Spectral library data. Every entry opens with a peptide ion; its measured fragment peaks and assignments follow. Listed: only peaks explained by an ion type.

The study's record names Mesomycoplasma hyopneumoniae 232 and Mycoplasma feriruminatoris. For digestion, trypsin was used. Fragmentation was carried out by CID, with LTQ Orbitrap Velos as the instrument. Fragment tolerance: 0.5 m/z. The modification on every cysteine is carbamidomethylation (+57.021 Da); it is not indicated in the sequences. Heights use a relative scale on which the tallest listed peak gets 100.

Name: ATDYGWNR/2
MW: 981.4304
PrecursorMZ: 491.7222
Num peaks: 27
145.03 3 a2
155.04 3 b2-H2O
173.05 11 b2
175.15 3 y1
270.08 16 b3-H2O
272.13 3 y2-NH3
288.10 12 b3
289.15 13 y2
405.91 12 y6 2+
423.18 23 a4
433.15 8 b4-H2O
434.26 3 b4-H2O isotope
451.20 19 b4
456.09 18 y7 2+
458.21 3 y3-NH3
508.12 7 b5
509.24 2 b5 isotope
532.28 100 y4
533.29 19 y4 isotope
676.27 4 b6-H2O
677.39 2 b6-H2O isotope
694.30 6 b6
695.35 45 y5
696.36 12 y5 isotope
808.35 2 b7
810.38 73 y6
811.36 23 y6 isotope
Confidence: 0.99

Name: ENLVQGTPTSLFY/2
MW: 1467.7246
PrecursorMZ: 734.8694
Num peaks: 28
244.12 6 b2
329.14 23 y2 or a3
339.22 10 b3-H2O
357.18 16 b3
438.29 9 b4-H2O
456.18 29 b4
529.28 20 y4
567.43 8 b5-NH3
584.08 100 b5
612.45 8 y5-H2O
624.34 6 b6-NH3
630.41 7 y5
641.32 8 b6
742.38 28 b7
743.44 7 b7 isotope
821.36 6 b8-H2O
828.57 16 y7
867.33 8 y8-H2O
885.45 82 y8
886.59 14 y8 isotope
940.55 28 b9
1009.55 6 b10-H2O
1013.56 72 y9
1014.61 15 y9 isotope
1027.64 9 b10
1122.63 9 b11-H2O
1140.66 44 b11
1287.81 15 b12
Confidence: 0.99

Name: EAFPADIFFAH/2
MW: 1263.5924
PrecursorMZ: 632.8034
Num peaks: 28
183.11 1 b2-H2O
201.08 4 b2
227.09 2 y2
330.18 3 b3-H2O
348.13 7 b3
374.18 10 y3
427.24 3 b4-H2O
450.27 3 y8-H2O 2+
459.30 100 y8 2+
498.29 5 b5-H2O
516.30 1 b5
521.24 29 y4
522.31 5 y4 isotope
532.88 53 y9 2+
726.36 13 b7-H2O
727.29 3 b7-H2O isotope
744.40 2 b7
749.39 18 y6
750.45 3 y6 isotope
820.42 10 y7
821.39 2 y7 isotope
873.49 7 b8-H2O
874.46 2 b8-H2O isotope
917.49 73 y8
918.47 18 y8 isotope
1020.48 1 b9-H2O
1064.64 4 y9
1065.57 2 y9 isotope
Confidence: 0.99